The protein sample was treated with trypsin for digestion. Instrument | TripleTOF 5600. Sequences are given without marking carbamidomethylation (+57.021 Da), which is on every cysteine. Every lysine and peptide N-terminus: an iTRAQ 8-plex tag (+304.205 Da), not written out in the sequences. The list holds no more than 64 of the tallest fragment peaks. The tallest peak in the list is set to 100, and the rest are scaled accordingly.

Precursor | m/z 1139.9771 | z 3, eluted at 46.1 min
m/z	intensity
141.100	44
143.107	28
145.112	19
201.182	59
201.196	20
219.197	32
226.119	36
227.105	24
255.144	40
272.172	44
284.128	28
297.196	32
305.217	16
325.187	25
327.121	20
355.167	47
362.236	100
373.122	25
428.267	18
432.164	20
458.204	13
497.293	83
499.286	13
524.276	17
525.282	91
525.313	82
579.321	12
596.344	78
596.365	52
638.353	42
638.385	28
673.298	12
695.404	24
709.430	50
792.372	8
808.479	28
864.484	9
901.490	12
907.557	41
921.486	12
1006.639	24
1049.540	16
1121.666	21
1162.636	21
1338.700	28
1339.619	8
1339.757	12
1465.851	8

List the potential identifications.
{"GYLGPEQLPDCLKGCDVVVIPAGVPR": "99%"}

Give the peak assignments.
internal PAG = 226.119, y2-17 = 255.144, y2 = 272.172, internal PAGV = 325.187, b1 = 362.236, y4 = 428.267, a2 = 497.293, y6-17 = 579.321, y6 = 596.344, b3 = 638.385, b4 = 695.404, y7 = 709.430, y9 = 907.557, b6 = 921.486, y10 = 1006.639, b7 = 1049.540, y11 = 1121.666, b8 = 1162.636, y13 = 1338.700

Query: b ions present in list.
b1, b3, b4, b6, b7 and b8.